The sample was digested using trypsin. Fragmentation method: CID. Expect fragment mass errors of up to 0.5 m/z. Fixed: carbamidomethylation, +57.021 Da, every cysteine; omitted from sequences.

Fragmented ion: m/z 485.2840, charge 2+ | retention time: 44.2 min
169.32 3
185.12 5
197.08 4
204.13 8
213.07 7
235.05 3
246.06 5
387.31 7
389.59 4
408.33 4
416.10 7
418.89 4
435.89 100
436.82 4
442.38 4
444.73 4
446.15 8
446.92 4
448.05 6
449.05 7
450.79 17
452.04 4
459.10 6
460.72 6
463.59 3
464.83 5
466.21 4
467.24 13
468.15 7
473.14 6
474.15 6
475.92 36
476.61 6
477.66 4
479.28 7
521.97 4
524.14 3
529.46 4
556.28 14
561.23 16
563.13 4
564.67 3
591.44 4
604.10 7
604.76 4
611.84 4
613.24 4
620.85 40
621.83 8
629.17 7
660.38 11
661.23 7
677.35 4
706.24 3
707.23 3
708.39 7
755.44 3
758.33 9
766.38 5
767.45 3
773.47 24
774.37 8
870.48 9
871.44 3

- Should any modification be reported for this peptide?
  None to report.

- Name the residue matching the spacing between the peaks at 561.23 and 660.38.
  Observed 99.15, residue mass 99.07, matched to valine (V).

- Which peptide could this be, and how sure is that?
  VPIVDLEGK
Assignment confidence: 0.99
Alternative assignments: nothing close

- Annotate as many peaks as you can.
  435.89 y8^2+, 475.92 precursor-18^2+, 773.47 y7, 561.23 y5, 660.38 y6, 870.48 y8, 204.13 y2, 774.37 y7 M+1, 766.38 b7, 197.08 b2, 755.44 y7-18, 871.44 y8 M+1, 767.45 b7 M+1